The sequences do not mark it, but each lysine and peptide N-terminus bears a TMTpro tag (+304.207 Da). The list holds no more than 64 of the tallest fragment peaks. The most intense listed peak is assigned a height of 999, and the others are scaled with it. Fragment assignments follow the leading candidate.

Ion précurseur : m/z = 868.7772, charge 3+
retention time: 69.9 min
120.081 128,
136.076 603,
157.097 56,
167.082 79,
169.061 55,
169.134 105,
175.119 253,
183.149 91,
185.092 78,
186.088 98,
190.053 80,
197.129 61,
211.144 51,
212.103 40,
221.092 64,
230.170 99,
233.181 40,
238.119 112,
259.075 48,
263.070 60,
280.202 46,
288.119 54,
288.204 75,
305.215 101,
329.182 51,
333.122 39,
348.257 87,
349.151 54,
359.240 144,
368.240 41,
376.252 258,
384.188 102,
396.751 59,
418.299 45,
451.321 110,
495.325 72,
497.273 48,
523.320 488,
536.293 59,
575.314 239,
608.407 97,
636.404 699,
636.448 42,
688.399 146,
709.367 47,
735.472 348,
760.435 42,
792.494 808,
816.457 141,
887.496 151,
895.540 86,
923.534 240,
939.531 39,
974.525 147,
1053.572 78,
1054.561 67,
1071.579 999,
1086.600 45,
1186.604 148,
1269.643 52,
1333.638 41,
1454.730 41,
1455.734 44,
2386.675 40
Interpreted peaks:
- y1 +R, 175.119
- y2 +L, 288.204
- y3 +A, 359.240
- y5 +SE, 575.314
- y6 +I, 688.399
- y7 +Q, 816.457
- y8 +A, 887.496
- y9 +S, 974.525
- y10 +P, 1071.579
- y10 2+, 536.293
- y11 +D, 1186.604
- y12 +M[+15.9949], 1333.638
- b1 +A, 376.252
- b2 +F, 523.320
- b3 +L, 636.404
- b4 +V, 735.472
- b5 +G, 792.494
- b6 +M, 923.534
- b7 +Y, 1086.600
- y10-H2O, 1053.572
- y10-NH3, 1054.561
- y12-CH4SO, 1269.643
- y14-CH4SO, 1454.730
- a1, 348.257
- a2, 495.325
- a3, 608.407
- a6, 895.540
- int. VG, 157.097
- int. PS-H2O, 167.082
- int. PS, 185.092
- int. GQ, 186.088
- int. YG, 221.092
- int. M[+15.9949]D, 263.070
- int. SEA, 288.119
- int. QIS, 329.182
- int. GQM[+15.9949], 333.122
- int. YGQ, 349.151
- int. PSAQ, 384.188
- int. PSAQI, 497.273
- immonium F, 120.081
- immonium Y, 136.076
- cleaved tag, 305.215
- y14-CH4SO isotope, 1455.734
Candidate peptides:
#1 AFLVGMYGQM[+15.9949]DPSAQISEALR [firm]
Modifications: oxidation on M10
Calculated monoisotopic mass: 2603.3048 Da
Error: +1.9 ppm
Share of listed intensity explained: 86%
Measured neutral mass: 2603.310 Da

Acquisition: The sample was prepared from Homo sapiens. The sample: strain: LNCaP; material: nuclear lysate. Protease used: trypsin. MS/MS on Orbitrap Exploris 480, fragmentation by HCD.